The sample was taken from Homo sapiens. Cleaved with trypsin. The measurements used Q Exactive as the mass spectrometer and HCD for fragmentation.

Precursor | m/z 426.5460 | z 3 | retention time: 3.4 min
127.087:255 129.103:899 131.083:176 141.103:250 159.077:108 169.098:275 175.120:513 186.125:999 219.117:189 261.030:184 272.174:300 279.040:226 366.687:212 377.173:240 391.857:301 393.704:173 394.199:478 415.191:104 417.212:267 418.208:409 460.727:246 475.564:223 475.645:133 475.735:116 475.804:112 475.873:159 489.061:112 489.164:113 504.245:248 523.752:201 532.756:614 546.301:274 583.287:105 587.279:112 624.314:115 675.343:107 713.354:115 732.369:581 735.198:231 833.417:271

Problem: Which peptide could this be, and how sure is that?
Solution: NVGSSTGEKNER
How sure: 99%

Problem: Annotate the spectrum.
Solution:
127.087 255 ?
129.103 899 ?
131.083 176 int(TG-CO)
141.103 250 ?
159.077 108 int(TG)
169.098 275 ?
175.120 513 y1
186.125 999 a2
219.117 189 ?
261.030 184 ?
272.174 300 ?
279.040 226 ?
366.687 212 y6^2
377.173 240 ?
391.857 301 ?
393.704 173 ?
394.199 478 ?
415.191 104 ?
417.212 267 y7^2
418.208 409 y3
460.727 246 y8^2
475.564 223 ?
475.645 133 ?
475.735 116 ?
475.804 112 ?
475.873 159 ?
489.061 112 ?
489.164 113 ?
504.245 248 y9^2
523.752 201 y10-H2O^2
532.756 614 y10^2
546.301 274 y4
583.287 105 ?
587.279 112 ?
624.314 115 ?
675.343 107 y5
713.354 115 ?
732.369 581 y6
735.198 231 ?
833.417 271 y7

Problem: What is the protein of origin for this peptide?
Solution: NAD-dependent protein deacetylase sirtuin-1 (SIRT1, Q96EB6), residues 602 to 613.

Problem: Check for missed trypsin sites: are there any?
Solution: 1, namely after K9.

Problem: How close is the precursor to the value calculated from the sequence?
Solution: theoretical_mz=426.5409; error=+12.0 ppm.